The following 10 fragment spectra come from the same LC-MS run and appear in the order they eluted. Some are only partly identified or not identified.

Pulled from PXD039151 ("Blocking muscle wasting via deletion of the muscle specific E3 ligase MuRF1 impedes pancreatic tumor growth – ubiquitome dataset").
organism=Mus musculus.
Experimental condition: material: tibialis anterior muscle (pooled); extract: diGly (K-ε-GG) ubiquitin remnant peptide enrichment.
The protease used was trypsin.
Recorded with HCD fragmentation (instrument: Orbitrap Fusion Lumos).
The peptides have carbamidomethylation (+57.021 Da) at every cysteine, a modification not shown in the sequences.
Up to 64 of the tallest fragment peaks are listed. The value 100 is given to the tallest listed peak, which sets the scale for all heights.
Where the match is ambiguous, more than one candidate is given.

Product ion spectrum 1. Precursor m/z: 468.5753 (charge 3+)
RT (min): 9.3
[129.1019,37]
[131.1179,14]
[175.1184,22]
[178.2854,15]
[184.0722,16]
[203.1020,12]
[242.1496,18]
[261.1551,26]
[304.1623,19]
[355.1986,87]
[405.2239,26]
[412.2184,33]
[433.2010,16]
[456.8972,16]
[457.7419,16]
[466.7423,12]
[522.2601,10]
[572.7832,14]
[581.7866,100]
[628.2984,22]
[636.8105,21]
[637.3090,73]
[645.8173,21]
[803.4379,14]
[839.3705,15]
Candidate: LQTEEK[GG]KEER
Estimated probability: 0.60
Other possibilities: LQTEEKK[GG]EER, probability 0.35
The site of the modification is ambiguous.
Peak assignments (first sequence):
[129.1019,37] none
[131.1179,14] none
[175.1184,22] y1
[178.2854,15] none
[184.0722,16] none
[203.1020,12] none
[242.1496,18] b2
[261.1551,26] none
[304.1623,19] y2
[355.1986,87] none
[405.2239,26] none
[412.2184,33] none
[433.2010,16] y3
[456.8972,16] none
[457.7419,16] y6-H2O++
[466.7423,12] y6++
[522.2601,10] y7-H2O++
[572.7832,14] y8-H2O++
[581.7866,100] y8++
[628.2984,22] none
[636.8105,21] y9-H2O++
[637.3090,73] y9-NH3++
[645.8173,21] y9++
[803.4379,14] y5
[839.3705,15] none

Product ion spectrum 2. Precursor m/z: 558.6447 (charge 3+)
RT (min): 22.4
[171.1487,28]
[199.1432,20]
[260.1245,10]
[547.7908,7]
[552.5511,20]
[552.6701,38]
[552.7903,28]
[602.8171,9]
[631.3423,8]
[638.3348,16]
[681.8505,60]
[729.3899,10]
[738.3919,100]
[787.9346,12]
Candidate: VVISATK[GG]AKEQETR
Estimated probability: 0.65
Other possibilities: VVISATKAK[GG]EQETR, probability 0.25
The site of the modification is ambiguous.
Peak assignments (first sequence):
[171.1487,28] a2
[199.1432,20] b2
[260.1245,10] internal SAT
[547.7908,7] none
[552.5511,20] none
[552.6701,38] none
[552.7903,28] none
[602.8171,9] y9++
[631.3423,8] none
[638.3348,16] y10++
[681.8505,60] y11++
[729.3899,10] y12-H2O++
[738.3919,100] y12++
[787.9346,12] none

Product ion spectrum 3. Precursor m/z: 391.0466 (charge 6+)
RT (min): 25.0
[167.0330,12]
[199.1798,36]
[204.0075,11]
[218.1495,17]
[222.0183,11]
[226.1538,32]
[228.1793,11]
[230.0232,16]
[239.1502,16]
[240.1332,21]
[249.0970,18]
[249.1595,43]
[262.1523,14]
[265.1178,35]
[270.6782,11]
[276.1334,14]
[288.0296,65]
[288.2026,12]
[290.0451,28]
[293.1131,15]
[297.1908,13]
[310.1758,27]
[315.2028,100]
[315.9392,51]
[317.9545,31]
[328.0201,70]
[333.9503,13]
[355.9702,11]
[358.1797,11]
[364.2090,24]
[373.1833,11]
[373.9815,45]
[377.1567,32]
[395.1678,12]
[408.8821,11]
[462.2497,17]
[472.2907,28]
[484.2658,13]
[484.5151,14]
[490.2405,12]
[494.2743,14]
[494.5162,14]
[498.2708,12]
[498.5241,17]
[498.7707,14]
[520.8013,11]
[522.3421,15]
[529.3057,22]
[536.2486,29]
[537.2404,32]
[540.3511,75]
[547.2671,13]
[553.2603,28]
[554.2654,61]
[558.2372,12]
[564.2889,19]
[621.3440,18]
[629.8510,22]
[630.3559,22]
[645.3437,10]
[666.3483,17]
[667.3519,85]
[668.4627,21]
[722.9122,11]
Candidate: LYEQHLGK[GG]SNNFQKPKPAK
Estimated probability: 0.90
Mods: a diglycine remnant of ubiquitin on K8 | Molecular formula: C105H165N31O30 | Backbone bonds with an ion: 6 of 18 | Order not fixed by the main ion series: L1-K8, S9-N10, F12-K14, P15-K16, A18-K19
Peak assignments:
[167.0330,12] none
[199.1798,36] none
[204.0075,11] none
[218.1495,17] y2
[222.0183,11] none
[226.1538,32] none
[228.1793,11] none
[230.0232,16] none
[239.1502,16] none
[240.1332,21] none
[249.0970,18] none
[249.1595,43] a2
[262.1523,14] none
[265.1178,35] none
[270.6782,11] y5++
[276.1334,14] none
[288.0296,65] none
[288.2026,12] none
[290.0451,28] none
[293.1131,15] none
[297.1908,13] y3-H2O
[310.1758,27] none
[315.2028,100] y3
[315.9392,51] none
[317.9545,31] none
[328.0201,70] none
[333.9503,13] none
[355.9702,11] none
[358.1797,11] none
[364.2090,24] none
[373.1833,11] none
[373.9815,45] none
[377.1567,32] internal EQH-H2O
[395.1678,12] internal EQH
[408.8821,11] none
[462.2497,17] none
[472.2907,28] y8++
[484.2658,13] none
[484.5151,14] none
[490.2405,12] none
[494.2743,14] none
[494.5162,14] none
[498.2708,12] none
[498.5241,17] none
[498.7707,14] none
[520.8013,11] y9-NH3++
[522.3421,15] none
[529.3057,22] y9++
[536.2486,29] none
[537.2404,32] none
[540.3511,75] y5
[547.2671,13] none
[553.2603,28] none
[554.2654,61] none
[558.2372,12] none
[564.2889,19] none
[621.3440,18] y11-NH3++
[629.8510,22] y11++
[630.3559,22] y11++ isotope
[645.3437,10] none
[666.3483,17] none
[667.3519,85] none
[668.4627,21] none
[722.9122,11] none

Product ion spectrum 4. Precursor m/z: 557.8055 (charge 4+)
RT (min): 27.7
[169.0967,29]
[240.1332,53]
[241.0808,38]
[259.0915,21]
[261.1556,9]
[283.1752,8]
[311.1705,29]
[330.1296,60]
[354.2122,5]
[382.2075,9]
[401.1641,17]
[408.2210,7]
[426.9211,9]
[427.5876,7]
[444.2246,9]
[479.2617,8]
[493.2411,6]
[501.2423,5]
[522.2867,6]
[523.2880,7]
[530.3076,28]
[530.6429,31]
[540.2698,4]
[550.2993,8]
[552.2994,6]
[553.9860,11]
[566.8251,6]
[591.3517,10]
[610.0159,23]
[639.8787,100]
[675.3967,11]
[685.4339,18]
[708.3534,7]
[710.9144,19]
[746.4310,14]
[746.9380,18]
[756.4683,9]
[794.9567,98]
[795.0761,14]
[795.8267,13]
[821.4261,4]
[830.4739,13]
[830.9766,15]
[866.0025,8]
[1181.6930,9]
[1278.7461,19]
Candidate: [Acetyl]-SEAAPAAPAAAPPAEKAPAK[GG]KK
Estimated probability: 0.55
Other possibilities: [Acetyl]-SEAAPAAPAAAPPAEKAPAKK[GG]K, probability 0.40
The site of the modification is ambiguous.
Peak assignments (first sequence):
[169.0967,29] internal AP
[240.1332,53] internal AAP
[241.0808,38] b2-H2O
[259.0915,21] b2
[261.1556,9] none
[283.1752,8] none
[311.1705,29] internal AAPA
[330.1296,60] b3
[354.2122,5] none
[382.2075,9] none
[401.1641,17] b4
[408.2210,7] internal PAAPA
[426.9211,9] y11+++
[427.5876,7] none
[444.2246,9] none
[479.2617,8] internal PAAPAA
[493.2411,6] none
[501.2423,5] none
[522.2867,6] none
[523.2880,7] internal PPAEK
[530.3076,28] y15+++
[530.6429,31] y15+++ isotope
[540.2698,4] none
[550.2993,8] none
[552.2994,6] none
[553.9860,11] y16+++
[566.8251,6] none
[591.3517,10] y10++
[610.0159,23] y18+++
[639.8787,100] y11++
[675.3967,11] y12++
[685.4339,18] y5
[708.3534,7] none
[710.9144,19] y13++
[746.4310,14] y14++
[746.9380,18] y14++ isotope
[756.4683,9] y6
[794.9567,98] y15++
[795.0761,14] none
[795.8267,13] none
[821.4261,4] none
[830.4739,13] y16++
[830.9766,15] y16++ isotope
[866.0025,8] y17++
[1181.6930,9] y10
[1278.7461,19] y11

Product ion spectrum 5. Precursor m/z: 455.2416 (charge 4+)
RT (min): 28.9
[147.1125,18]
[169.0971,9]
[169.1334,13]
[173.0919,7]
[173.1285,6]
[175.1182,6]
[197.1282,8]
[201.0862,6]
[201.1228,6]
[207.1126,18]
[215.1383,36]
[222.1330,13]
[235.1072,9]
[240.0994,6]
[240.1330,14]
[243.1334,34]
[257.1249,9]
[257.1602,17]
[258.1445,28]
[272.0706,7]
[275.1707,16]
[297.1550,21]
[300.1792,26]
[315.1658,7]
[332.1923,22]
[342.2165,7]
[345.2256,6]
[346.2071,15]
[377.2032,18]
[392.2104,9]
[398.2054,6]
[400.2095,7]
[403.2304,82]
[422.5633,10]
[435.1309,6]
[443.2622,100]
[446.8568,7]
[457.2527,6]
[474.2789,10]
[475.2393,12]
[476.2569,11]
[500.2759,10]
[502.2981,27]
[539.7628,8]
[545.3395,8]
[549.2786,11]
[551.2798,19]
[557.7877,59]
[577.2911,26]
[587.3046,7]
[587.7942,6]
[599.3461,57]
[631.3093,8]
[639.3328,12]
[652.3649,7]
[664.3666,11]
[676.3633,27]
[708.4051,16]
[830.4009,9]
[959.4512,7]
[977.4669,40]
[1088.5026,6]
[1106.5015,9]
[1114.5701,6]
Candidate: IESEKGK[GG]DAFPVAGQK
Estimated probability: 0.80
Other possibilities: IESEK[GG]GKDAFPVAGQK, probability 0.20
The site of the modification is ambiguous.
Peak assignments (first sequence):
[147.1125,18] y1
[169.0971,9] none
[169.1334,13] none
[173.0919,7] none
[173.1285,6] none
[175.1182,6] none
[197.1282,8] none
[201.0862,6] none
[201.1228,6] none
[207.1126,18] none
[215.1383,36] a2
[222.1330,13] none
[235.1072,9] none
[240.0994,6] none
[240.1330,14] none
[243.1334,34] b2
[257.1249,9] internal AGQ
[257.1602,17] y2-H2O
[258.1445,28] y2-NH3
[272.0706,7] none
[275.1707,16] y2
[297.1550,21] none
[300.1792,26] y6++
[315.1658,7] y3-NH3
[332.1923,22] y3
[342.2165,7] none
[345.2256,6] none
[346.2071,15] none
[377.2032,18] none
[392.2104,9] y10+++
[398.2054,6] none
[400.2095,7] none
[403.2304,82] y4
[422.5633,10] none
[435.1309,6] none
[443.2622,100] none
[446.8568,7] none
[457.2527,6] none
[474.2789,10] none
[475.2393,12] none
[476.2569,11] none
[500.2759,10] none
[502.2981,27] y5
[539.7628,8] none
[545.3395,8] none
[549.2786,11] none
[551.2798,19] none
[557.7877,59] none
[577.2911,26] none
[587.3046,7] b5
[587.7942,6] none
[599.3461,57] y6
[631.3093,8] none
[639.3328,12] none
[652.3649,7] none
[664.3666,11] none
[676.3633,27] none
[708.4051,16] none
[830.4009,9] none
[959.4512,7] none
[977.4669,40] none
[1088.5026,6] none
[1106.5015,9] none
[1114.5701,6] none

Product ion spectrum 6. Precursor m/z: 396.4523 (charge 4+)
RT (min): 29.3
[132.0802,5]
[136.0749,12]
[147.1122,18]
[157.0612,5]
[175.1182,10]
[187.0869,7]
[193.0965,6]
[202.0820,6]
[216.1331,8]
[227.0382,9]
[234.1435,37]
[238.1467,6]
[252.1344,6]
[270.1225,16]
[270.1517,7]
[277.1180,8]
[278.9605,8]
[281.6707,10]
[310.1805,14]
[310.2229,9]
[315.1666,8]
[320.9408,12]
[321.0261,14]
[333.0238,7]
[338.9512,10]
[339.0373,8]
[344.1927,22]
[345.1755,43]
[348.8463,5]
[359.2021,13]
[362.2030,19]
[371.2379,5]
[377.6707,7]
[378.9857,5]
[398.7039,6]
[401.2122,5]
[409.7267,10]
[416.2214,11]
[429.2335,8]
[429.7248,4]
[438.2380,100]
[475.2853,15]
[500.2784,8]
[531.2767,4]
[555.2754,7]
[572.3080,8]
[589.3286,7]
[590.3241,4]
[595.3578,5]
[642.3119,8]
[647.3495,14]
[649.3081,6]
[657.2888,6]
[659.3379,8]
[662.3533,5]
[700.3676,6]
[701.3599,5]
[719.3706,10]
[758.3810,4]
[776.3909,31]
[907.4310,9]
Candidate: KK[GG]EFEMSNLQSK
Estimated probability: 0.70
Other possibilities: K[GG]KEFEMSNLQSK, probability 0.30
The site of the modification is ambiguous.
Peak assignments (first sequence):
[132.0802,5] none
[136.0749,12] none
[147.1122,18] y1
[157.0612,5] none
[175.1182,10] none
[187.0869,7] none
[193.0965,6] none
[202.0820,6] none
[216.1331,8] y2-H2O
[227.0382,9] none
[234.1435,37] y2
[238.1467,6] y4++
[252.1344,6] none
[270.1225,16] none
[270.1517,7] none
[277.1180,8] none
[278.9605,8] none
[281.6707,10] none
[310.1805,14] none
[310.2229,9] none
[315.1666,8] internal SNL
[320.9408,12] none
[321.0261,14] none
[333.0238,7] none
[338.9512,10] none
[339.0373,8] none
[344.1927,22] y3-H2O
[345.1755,43] y3-NH3
[348.8463,5] none
[359.2021,13] none
[362.2030,19] y3
[371.2379,5] b2
[377.6707,7] none
[378.9857,5] none
[398.7039,6] none
[401.2122,5] none
[409.7267,10] none
[416.2214,11] none
[429.2335,8] none
[429.7248,4] none
[438.2380,100] none
[475.2853,15] y4
[500.2784,8] b3
[531.2767,4] none
[555.2754,7] none
[572.3080,8] none
[589.3286,7] y5
[590.3241,4] none
[595.3578,5] none
[642.3119,8] none
[647.3495,14] b4
[649.3081,6] none
[657.2888,6] none
[659.3379,8] y6-NH3
[662.3533,5] none
[700.3676,6] none
[701.3599,5] none
[719.3706,10] none
[758.3810,4] b5-H2O
[776.3909,31] b5
[907.4310,9] b6

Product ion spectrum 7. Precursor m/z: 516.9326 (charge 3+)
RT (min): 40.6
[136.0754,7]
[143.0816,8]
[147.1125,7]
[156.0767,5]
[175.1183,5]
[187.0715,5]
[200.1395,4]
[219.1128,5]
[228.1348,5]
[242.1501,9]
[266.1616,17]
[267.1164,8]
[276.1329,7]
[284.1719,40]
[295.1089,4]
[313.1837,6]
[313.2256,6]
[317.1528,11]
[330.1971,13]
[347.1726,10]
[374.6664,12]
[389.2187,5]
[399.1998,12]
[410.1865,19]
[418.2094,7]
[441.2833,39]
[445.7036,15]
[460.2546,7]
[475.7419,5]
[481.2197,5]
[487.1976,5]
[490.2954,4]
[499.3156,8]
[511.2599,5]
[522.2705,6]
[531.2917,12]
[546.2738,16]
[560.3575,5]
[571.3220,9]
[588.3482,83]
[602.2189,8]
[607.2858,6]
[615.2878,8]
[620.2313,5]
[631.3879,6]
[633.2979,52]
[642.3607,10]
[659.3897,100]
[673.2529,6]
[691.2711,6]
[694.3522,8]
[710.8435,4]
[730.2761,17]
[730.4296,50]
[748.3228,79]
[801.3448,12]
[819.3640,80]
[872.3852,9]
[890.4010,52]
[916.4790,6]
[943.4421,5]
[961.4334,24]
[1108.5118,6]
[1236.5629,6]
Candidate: KAIGAFAAADSFDHK
Estimated probability: 0.99
Mods: none | Molecular formula: C70H105N19O21 | Backbone bonds with an ion: 13 of 14 | Order not fixed by the main ion series: G4-A5
Peak assignments:
[136.0754,7] none
[143.0816,8] internal AA
[147.1125,7] y1
[156.0767,5] none
[175.1183,5] none
[187.0715,5] internal AD
[200.1395,4] b2
[219.1128,5] internal AF
[228.1348,5] none
[242.1501,9] internal AIG
[266.1616,17] y2-H2O
[267.1164,8] none
[276.1329,7] internal GAF
[284.1719,40] y2
[295.1089,4] none
[313.1837,6] none
[313.2256,6] b3
[317.1528,11] y5++
[330.1971,13] b7++
[347.1726,10] internal GAFA
[374.6664,12] y6++
[389.2187,5] internal IGAF
[399.1998,12] y3
[410.1865,19] y7++
[418.2094,7] none
[441.2833,39] b5
[445.7036,15] y8++
[460.2546,7] none
[475.7419,5] none
[481.2197,5] y9++
[487.1976,5] none
[490.2954,4] none
[499.3156,8] none
[511.2599,5] precursor-NH3+++
[522.2705,6] none
[531.2917,12] none
[546.2738,16] y4
[560.3575,5] a6
[571.3220,9] b6-NH3
[588.3482,83] b6
[602.2189,8] none
[607.2858,6] none
[615.2878,8] y5-H2O
[620.2313,5] none
[631.3879,6] a7
[633.2979,52] y5
[642.3607,10] b7-NH3
[659.3897,100] b7
[673.2529,6] none
[691.2711,6] none
[694.3522,8] none
[710.8435,4] y14++
[730.2761,17] none
[730.4296,50] b8
[748.3228,79] y6
[801.3448,12] y7-H2O
[819.3640,80] y7
[872.3852,9] y8-H2O
[890.4010,52] y8
[916.4790,6] b10
[943.4421,5] y9-H2O
[961.4334,24] y9
[1108.5118,6] y10
[1236.5629,6] y12

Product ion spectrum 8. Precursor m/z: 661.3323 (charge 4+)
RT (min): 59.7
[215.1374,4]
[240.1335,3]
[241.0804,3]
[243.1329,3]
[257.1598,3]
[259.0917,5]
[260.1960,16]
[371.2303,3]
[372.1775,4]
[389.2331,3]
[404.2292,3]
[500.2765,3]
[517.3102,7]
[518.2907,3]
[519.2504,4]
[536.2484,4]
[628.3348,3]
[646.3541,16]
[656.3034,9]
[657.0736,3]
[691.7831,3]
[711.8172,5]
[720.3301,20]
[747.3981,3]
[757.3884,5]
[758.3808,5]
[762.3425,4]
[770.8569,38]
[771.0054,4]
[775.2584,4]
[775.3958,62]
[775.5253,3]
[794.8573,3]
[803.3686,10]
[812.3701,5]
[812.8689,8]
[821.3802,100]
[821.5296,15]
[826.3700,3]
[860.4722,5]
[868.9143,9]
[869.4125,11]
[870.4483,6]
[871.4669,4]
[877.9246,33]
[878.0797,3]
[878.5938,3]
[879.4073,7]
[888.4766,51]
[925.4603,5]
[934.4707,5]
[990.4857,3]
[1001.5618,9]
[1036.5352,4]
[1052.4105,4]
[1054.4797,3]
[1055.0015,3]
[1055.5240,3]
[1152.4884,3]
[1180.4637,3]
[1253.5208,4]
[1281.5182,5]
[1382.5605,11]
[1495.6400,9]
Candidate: KQFLEELLTTQCDRFSQEEIK
Estimated probability: 0.99
Mods: only the fixed ones | Molecular formula: C115H184N30O39S | Backbone bonds with an ion: 14 of 20 | Order not fixed by the main ion series: K1-Q2, C12-D13, R14-Q17, I20-K21
Peak assignments:
[215.1374,4] internal LT
[240.1335,3] b2-NH3
[241.0804,3] internal EE-H2O
[243.1329,3] internal LE
[257.1598,3] b2
[259.0917,5] internal EE
[260.1960,16] y2
[371.2303,3] y3-H2O
[372.1775,4] internal LEE
[389.2331,3] y3
[404.2292,3] b3
[500.2765,3] y4-H2O
[517.3102,7] b4
[518.2907,3] y4
[519.2504,4] none
[536.2484,4] none
[628.3348,3] b5-H2O
[646.3541,16] b5
[656.3034,9] y10++
[657.0736,3] precursor-NH3++++
[691.7831,3] none
[711.8172,5] y11-NH3++
[720.3301,20] y11++
[747.3981,3] a6
[757.3884,5] b6-H2O
[758.3808,5] b6-NH3
[762.3425,4] y12-NH3++
[770.8569,38] y12++
[771.0054,4] none
[775.2584,4] none
[775.3958,62] b6
[775.5253,3] none
[794.8573,3] none
[803.3686,10] none
[812.3701,5] y13-H2O++
[812.8689,8] y13-NH3++
[821.3802,100] y13++
[821.5296,15] none
[826.3700,3] none
[860.4722,5] none
[868.9143,9] y14-H2O++
[869.4125,11] y14-NH3++
[870.4483,6] none
[871.4669,4] b7-NH3
[877.9246,33] y14++
[878.0797,3] none
[878.5938,3] none
[879.4073,7] none
[888.4766,51] b7
[925.4603,5] y15-H2O++
[934.4707,5] y15++
[990.4857,3] b16-NH3++
[1001.5618,9] b8
[1036.5352,4] y8
[1052.4105,4] none
[1054.4797,3] none
[1055.0015,3] y17-NH3++
[1055.5240,3] none
[1152.4884,3] none
[1180.4637,3] none
[1253.5208,4] none
[1281.5182,5] none
[1382.5605,11] none
[1495.6400,9] none

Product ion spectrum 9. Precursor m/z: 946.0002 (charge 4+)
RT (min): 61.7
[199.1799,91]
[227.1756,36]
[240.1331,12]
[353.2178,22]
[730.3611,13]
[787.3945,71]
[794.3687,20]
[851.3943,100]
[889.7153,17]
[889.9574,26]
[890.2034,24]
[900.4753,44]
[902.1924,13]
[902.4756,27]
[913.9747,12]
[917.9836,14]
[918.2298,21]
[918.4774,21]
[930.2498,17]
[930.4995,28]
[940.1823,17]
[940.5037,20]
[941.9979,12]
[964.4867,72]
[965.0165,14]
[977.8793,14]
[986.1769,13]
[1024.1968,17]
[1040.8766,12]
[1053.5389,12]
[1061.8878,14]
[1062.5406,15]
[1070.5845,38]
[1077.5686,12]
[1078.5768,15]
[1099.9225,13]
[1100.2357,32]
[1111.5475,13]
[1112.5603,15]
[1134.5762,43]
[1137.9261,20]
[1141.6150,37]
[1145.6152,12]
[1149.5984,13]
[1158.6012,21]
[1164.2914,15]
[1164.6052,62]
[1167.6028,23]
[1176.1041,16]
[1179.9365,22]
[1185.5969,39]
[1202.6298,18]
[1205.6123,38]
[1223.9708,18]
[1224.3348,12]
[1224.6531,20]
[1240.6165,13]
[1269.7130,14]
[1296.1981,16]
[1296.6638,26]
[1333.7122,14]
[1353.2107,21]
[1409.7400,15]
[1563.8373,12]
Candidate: LLGSIDIDHTQYKFGHTKVFFKAGLLGTLEEM[Oxidation]R
Estimated probability: 0.90
Mods: oxidation on M32 | Molecular formula: C173H270N44O49S | Backbone bonds with an ion: 8 of 32 | Order not fixed by the main ion series: G3-F21, T28-R33
Peak assignments:
[199.1799,91] a2
[227.1756,36] b2
[240.1331,12] none
[353.2178,22] b4-H2O
[730.3611,13] none
[787.3945,71] y7-CH4SO
[794.3687,20] y6
[851.3943,100] y7
[889.7153,17] none
[889.9574,26] none
[890.2034,24] none
[900.4753,44] y8-CH4SO
[902.1924,13] none
[902.4756,27] none
[913.9747,12] none
[917.9836,14] none
[918.2298,21] none
[918.4774,21] none
[930.2498,17] none
[930.4995,28] none
[940.1823,17] none
[940.5037,20] none
[941.9979,12] none
[964.4867,72] y8
[965.0165,14] none
[977.8793,14] none
[986.1769,13] none
[1024.1968,17] none
[1040.8766,12] none
[1053.5389,12] none
[1061.8878,14] none
[1062.5406,15] none
[1070.5845,38] y10-CH4SO
[1077.5686,12] y9
[1078.5768,15] y9 isotope
[1099.9225,13] none
[1100.2357,32] none
[1111.5475,13] none
[1112.5603,15] none
[1134.5762,43] y10
[1137.9261,20] none
[1141.6150,37] y11-CH4SO
[1145.6152,12] none
[1149.5984,13] none
[1158.6012,21] none
[1164.2914,15] none
[1164.6052,62] none
[1167.6028,23] none
[1176.1041,16] none
[1179.9365,22] none
[1185.5969,39] y31+++
[1202.6298,18] none
[1205.6123,38] y11
[1223.9708,18] none
[1224.3348,12] none
[1224.6531,20] b21++
[1240.6165,13] none
[1269.7130,14] y12-CH4SO
[1296.1981,16] none
[1296.6638,26] none
[1333.7122,14] y12
[1353.2107,21] none
[1409.7400,15] none
[1563.8373,12] none

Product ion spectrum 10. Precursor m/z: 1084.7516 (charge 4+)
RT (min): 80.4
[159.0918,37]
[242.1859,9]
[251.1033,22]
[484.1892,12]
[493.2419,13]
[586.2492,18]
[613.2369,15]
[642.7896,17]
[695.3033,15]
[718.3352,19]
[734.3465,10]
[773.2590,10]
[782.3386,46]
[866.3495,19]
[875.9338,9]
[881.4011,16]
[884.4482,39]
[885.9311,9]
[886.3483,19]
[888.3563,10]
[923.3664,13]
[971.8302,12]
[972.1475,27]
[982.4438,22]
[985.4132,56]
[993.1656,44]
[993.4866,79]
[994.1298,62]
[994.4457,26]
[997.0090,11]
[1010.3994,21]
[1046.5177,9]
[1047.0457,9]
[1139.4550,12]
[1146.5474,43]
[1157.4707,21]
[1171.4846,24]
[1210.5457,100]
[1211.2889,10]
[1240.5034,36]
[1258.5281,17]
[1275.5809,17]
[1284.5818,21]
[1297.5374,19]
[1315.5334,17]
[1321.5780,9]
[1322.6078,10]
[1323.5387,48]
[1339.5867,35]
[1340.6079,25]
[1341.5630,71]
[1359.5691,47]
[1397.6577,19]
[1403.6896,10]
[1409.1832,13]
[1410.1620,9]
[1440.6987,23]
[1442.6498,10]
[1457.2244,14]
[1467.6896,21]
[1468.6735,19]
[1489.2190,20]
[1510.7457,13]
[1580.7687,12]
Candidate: DYWTYHGSFTTPPCEECIVWLLLKEPMTVSSDQM[Oxidation]AK
Estimated probability: 0.90
Mods: oxidation on M34 | Molecular formula: C194H287N45O60S4 | Backbone bonds with an ion: 17 of 35 | Order not fixed by the main ion series: D1-H6, P13-V19, W20-L22, P26-M27, S31-D32, Q33-K36
Peak assignments:
[159.0918,37] immonium W
[242.1859,9] internal LK
[251.1033,22] a2
[484.1892,12] internal PPCE
[493.2419,13] y4
[586.2492,18] none
[613.2369,15] none
[642.7896,17] none
[695.3033,15] y6
[718.3352,19] y7-CH4SO
[734.3465,10] y13++
[773.2590,10] internal PPCEEC
[782.3386,46] y7
[866.3495,19] b6
[875.9338,9] none
[881.4011,16] y8
[884.4482,39] none
[885.9311,9] none
[886.3483,19] none
[888.3563,10] none
[923.3664,13] b7
[971.8302,12] none
[972.1475,27] none
[982.4438,22] y9
[985.4132,56] none
[993.1656,44] none
[993.4866,79] none
[994.1298,62] none
[994.4457,26] none
[997.0090,11] y17++
[1010.3994,21] b8
[1046.5177,9] none
[1047.0457,9] none
[1139.4550,12] b9-H2O
[1146.5474,43] y11-CH4SO
[1157.4707,21] b9
[1171.4846,24] none
[1210.5457,100] y11
[1211.2889,10] none
[1240.5034,36] b10-H2O
[1258.5281,17] b10
[1275.5809,17] none
[1284.5818,21] none
[1297.5374,19] none
[1315.5334,17] none
[1321.5780,9] y12-H2O
[1322.6078,10] none
[1323.5387,48] none
[1339.5867,35] y12
[1340.6079,25] none
[1341.5630,71] b11-H2O
[1359.5691,47] b11
[1397.6577,19] none
[1403.6896,10] y13-CH4SO
[1409.1832,13] none
[1410.1620,9] none
[1440.6987,23] y24++
[1442.6498,10] none
[1457.2244,14] y25-CH4SO++
[1467.6896,21] y13
[1468.6735,19] none
[1489.2190,20] y25++
[1510.7457,13] none
[1580.7687,12] y14